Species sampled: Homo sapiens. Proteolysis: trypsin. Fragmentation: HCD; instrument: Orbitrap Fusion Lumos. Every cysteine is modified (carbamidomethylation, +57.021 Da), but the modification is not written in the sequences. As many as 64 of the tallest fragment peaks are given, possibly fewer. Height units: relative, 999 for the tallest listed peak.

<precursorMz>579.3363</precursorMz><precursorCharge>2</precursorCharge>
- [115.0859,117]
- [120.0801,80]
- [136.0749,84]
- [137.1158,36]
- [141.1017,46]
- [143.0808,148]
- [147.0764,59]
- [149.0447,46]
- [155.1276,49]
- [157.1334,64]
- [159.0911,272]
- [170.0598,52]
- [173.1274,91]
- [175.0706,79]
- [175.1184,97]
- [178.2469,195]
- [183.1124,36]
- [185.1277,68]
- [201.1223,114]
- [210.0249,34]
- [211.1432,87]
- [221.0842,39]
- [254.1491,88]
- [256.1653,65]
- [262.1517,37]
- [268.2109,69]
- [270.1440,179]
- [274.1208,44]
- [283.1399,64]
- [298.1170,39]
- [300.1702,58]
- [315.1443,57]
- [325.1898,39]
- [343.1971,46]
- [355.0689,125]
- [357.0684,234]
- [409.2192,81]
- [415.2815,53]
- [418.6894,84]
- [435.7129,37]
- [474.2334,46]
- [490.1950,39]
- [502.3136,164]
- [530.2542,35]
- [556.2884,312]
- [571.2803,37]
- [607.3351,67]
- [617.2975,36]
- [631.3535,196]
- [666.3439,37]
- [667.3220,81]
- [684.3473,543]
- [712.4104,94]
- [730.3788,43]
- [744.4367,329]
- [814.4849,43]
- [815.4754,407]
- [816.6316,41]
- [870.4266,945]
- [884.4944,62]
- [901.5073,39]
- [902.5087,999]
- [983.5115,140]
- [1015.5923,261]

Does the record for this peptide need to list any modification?
Yes. To be listed: a heavy SILAC label on K11.

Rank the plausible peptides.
{"AALSALESFLK[Label:13C(6)15N(2)]": "99%"}

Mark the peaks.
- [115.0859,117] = a2
- [120.0801,80] = immonium F
- [136.0749,84] = ?
- [137.1158,36] = y1-H2O
- [141.1017,46] = ?
- [143.0808,148] = b2
- [147.0764,59] = ?
- [149.0447,46] = ?
- [155.1276,49] = y1
- [157.1334,64] = ?
- [159.0911,272] = ?
- [170.0598,52] = ?
- [173.1274,91] = ?
- [175.0706,79] = ?
- [175.1184,97] = ?
- [178.2469,195] = ?
- [183.1124,36] = ?
- [185.1277,68] = ?
- [201.1223,114] = ?
- [210.0249,34] = ?
- [211.1432,87] = ?
- [221.0842,39] = ?
- [254.1491,88] = ?
- [256.1653,65] = b3
- [262.1517,37] = ?
- [268.2109,69] = y2
- [270.1440,179] = ?
- [274.1208,44] = ?
- [283.1399,64] = ?
- [298.1170,39] = ?
- [300.1702,58] = ?
- [315.1443,57] = ?
- [325.1898,39] = b4-H2O
- [343.1971,46] = b4
- [355.0689,125] = ?
- [357.0684,234] = ?
- [409.2192,81] = ?
- [415.2815,53] = y3
- [418.6894,84] = ?
- [435.7129,37] = ?
- [474.2334,46] = ?
- [490.1950,39] = ?
- [502.3136,164] = y4
- [530.2542,35] = ?
- [556.2884,312] = ?
- [571.2803,37] = ?
- [607.3351,67] = ?
- [617.2975,36] = ?
- [631.3535,196] = y5
- [666.3439,37] = ?
- [667.3220,81] = ?
- [684.3473,543] = ?
- [712.4104,94] = ?
- [730.3788,43] = ?
- [744.4367,329] = y6
- [814.4849,43] = ?
- [815.4754,407] = y7
- [816.6316,41] = ?
- [870.4266,945] = ?
- [884.4944,62] = y8-H2O
- [901.5073,39] = ?
- [902.5087,999] = y8
- [983.5115,140] = ?
- [1015.5923,261] = y9

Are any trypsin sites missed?
Missed cleavages: none.

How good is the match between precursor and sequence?
Calc. m/z 579.3364, error -0.2 ppm.